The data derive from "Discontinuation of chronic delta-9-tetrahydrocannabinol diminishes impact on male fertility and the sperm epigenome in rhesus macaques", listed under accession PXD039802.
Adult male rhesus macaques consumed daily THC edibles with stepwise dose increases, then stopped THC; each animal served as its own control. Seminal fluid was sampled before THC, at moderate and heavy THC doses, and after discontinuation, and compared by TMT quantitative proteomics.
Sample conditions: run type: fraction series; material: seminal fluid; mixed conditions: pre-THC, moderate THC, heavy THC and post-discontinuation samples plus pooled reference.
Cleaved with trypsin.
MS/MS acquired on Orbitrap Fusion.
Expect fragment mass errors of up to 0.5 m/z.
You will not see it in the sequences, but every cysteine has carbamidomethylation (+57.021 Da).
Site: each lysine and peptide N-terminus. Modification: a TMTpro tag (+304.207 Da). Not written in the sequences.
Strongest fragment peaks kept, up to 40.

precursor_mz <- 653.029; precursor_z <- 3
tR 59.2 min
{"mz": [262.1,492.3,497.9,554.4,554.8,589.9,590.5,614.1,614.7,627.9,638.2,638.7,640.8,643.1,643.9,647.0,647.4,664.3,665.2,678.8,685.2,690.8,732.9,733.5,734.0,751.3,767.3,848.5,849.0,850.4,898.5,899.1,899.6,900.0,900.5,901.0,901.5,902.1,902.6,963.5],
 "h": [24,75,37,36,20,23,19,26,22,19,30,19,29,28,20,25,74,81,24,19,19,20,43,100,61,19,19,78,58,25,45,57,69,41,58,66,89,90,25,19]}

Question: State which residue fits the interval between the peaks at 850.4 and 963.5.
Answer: The difference is 113.1, which corresponds to leucine or isoleucine (L/I), residue mass 113.1.

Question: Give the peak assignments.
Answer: 262.1 (y(2)+ +SR) | 492.3 (y(4)+ +TE) | 664.3 (y(6)+ +GD) | 850.4 (y(8)+ +AD) | 963.5 (y(9)+ +L) | 497.9 (b(3)++ +KAW) | 554.4 (b(4)++ +L) | 589.9 (b(5)++ +A) | 733.5 (b(8)++ +DGD) | 848.5 (b(10)++ +TE) | 638.7 (b(6)-H2O++) | 665.2 (y(6)+ isotope)

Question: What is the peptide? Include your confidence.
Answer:
1. KAWLADGDTESR	99%

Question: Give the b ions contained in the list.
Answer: b3, b4, b5, b8 and b10.

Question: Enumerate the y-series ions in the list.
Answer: y2, y4, y6, y8 and y9.